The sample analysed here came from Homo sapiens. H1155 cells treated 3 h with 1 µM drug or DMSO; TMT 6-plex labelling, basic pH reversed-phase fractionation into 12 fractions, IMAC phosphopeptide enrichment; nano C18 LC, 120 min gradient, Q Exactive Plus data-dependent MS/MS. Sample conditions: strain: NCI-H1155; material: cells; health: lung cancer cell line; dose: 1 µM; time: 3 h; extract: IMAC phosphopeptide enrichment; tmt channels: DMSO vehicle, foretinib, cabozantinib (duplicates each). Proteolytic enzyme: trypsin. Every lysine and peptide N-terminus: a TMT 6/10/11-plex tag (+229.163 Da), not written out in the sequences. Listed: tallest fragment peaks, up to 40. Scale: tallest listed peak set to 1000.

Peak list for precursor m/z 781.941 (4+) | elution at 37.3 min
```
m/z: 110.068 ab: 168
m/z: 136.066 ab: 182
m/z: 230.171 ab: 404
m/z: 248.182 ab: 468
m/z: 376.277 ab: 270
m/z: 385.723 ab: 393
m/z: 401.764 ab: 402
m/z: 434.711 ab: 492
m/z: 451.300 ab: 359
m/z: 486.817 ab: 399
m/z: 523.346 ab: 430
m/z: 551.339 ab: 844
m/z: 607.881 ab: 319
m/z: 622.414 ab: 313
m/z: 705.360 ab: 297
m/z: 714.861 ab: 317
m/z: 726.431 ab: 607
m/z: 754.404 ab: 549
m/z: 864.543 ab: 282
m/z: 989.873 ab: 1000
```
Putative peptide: KSQVAELNDDDKDDEIVFK
Est. probability: 99%
Chemical formula: C126[13C]16H230N28[15N]4O45
Theoretical neutral mass: 3123.7111 Da
Share of listed intensity explained: 61%
Bond coverage: 10 of 18
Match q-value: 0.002
Source protein: MKI67 FHA domain-interacting nucleolar phosphoprotein (NIFK, Q9BYG3)
Position in protein: 246-264
Precursor neutral mass: 3123.735 Da
Order taken from the database: K1-Q3, N8-D11, K12-D14, E15-I16
Ions assigned:
230.17	cleaved tag
376.28	y1
401.76	b3^2
451.30	b4^2
486.82	b5^2
523.35	y2
551.34	b6^2
607.88	b7^2
622.41	y3
726.43	y8^2
754.40	b14^3
864.54	y5